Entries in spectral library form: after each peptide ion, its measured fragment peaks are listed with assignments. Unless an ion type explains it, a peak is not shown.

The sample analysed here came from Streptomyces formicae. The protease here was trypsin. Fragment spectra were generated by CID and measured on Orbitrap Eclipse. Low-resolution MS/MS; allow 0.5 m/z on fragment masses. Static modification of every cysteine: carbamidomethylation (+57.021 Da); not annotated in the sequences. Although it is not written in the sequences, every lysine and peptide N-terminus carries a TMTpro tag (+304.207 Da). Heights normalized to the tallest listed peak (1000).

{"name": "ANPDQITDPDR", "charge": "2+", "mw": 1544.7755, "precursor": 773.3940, "mass": [370.19, 376.22, 387.16, 388.18, 490.33, 699.36, 702.38, 764.35, 827.39, 828.29, 830.35, 844.43, 845.45, 943.53, 1044.55, 1056.47, 1159.62, 1160.57, 1170.60, 1171.44, 1371.66], "RelativeIntensity": [24, 54, 478, 25, 118, 78, 276, 30, 54, 11, 27, 178, 25, 52, 27, 89, 1000, 128, 89, 10, 112], "assignment": ["y3-NH3", "b1", "y3", "y3 M+1", "b2", "y6-NH3", "b4", "precursor-H2O^2", "y7-NH3", "y7-NH3 M+1", "b5", "y7", "y7 M+1", "b6", "b7", "y9", "b8", "b8 M+1", "y10", "y10 M+1", "b10"]}
How sure: very strong, 99%

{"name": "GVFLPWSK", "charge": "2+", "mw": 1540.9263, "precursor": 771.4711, "mass": [362.21, 451.36, 461.30, 538.37, 580.35, 608.41, 609.22, 693.48, 721.52, 722.58, 724.39, 762.44, 821.51, 934.61, 935.60, 1004.64, 1005.58, 1081.68, 1082.66, 1091.61, 1180.69], "RelativeIntensity": [49, 81, 120, 127, 27, 279, 12, 61, 864, 77, 27, 43, 1000, 149, 20, 82, 10, 175, 24, 74, 30], "assignment": ["b1", "y1", "b2", "y2", "a3", "b3", "b3 M+1", "a4", "b4", "b4 M+1", "y3", "precursor-H2O^2", "y4", "y5", "y5 M+1", "b6", "b6 M+1", "y6", "y6 M+1", "b7", "y7"]}
How sure: very strong, 99%